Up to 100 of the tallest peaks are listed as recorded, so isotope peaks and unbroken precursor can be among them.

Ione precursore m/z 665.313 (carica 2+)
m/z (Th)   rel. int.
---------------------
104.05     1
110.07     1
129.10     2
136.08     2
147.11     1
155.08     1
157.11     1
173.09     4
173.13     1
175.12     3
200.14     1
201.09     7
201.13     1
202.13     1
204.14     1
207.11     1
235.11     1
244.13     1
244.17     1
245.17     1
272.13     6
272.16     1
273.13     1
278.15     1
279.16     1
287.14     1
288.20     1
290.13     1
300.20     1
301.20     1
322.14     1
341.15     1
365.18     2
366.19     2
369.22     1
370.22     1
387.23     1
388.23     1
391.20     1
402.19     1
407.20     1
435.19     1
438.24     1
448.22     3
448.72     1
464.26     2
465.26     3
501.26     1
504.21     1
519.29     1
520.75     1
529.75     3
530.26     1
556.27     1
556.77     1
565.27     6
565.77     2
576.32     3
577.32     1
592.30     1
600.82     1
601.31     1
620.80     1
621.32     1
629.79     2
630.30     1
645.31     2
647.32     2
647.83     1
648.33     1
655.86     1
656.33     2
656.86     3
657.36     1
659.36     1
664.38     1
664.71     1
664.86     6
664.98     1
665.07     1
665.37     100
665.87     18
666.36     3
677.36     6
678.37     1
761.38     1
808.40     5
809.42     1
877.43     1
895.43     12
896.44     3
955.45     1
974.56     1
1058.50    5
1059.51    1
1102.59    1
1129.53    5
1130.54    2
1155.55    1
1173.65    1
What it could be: {"AEAYSMTGKTDR": "near certain"}
Modifications: none
Calculated mass: 1328.6031 Da
Bonds covered: 10 of 11
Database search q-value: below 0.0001
Taxon: Methanococcus maripaludis
Precursor neutral mass: 1328.611 Da
Order taken from the database: T10-D11
Fragment ions:
* 175.12 = y1
* 391.20 = y3
* 519.29 = y4
* 576.32 = y5
* 677.36 = y6
* 808.40 = y7
* 895.43 = y8
* 448.22 = y8²⁺
* 1058.50 = y9
* 529.75 = y9²⁺
* 1129.53 = y10
* 565.27 = y10²⁺
* 629.79 = y11²⁺
* 201.09 = b2
* 272.13 = b3
* 435.19 = b4
* 157.11 = y1-H2O
* 877.43 = y8-H2O
* 520.75 = y9-H2O²⁺
* 556.27 = y10-H2O²⁺
* 620.80 = y11-H2O²⁺
* 504.21 = b5-H2O
* 173.09 = a2
* 244.13 = a3
* 407.20 = a4
* 207.11 = internal AY-CO
* 235.11 = internal AY
* 322.14 = internal AYS
* 104.05 = imm M
* 136.08 = imm Y
* 273.13 = b3 M+1
* 448.72 = y8²⁺ M+1
* 565.77 = y10²⁺ M+1
* 577.32 = y5 M+1
* 630.30 = y11²⁺ M+1
* 896.44 = y8 M+1
* 1059.51 = y9 M+1
* 1130.54 = y10 M+1

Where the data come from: Organisms in this study: Nitratidesulfovibrio vulgaris str. Hildenborough and Methanococcus maripaludis S2. Sample details: material: whole cells; medium: CCMA medium, anaerobic, 37 °C; time: stationary phase. Cleaved with trypsin. Mass spectrometer Orbitrap Exploris 480, fragmentation HCD.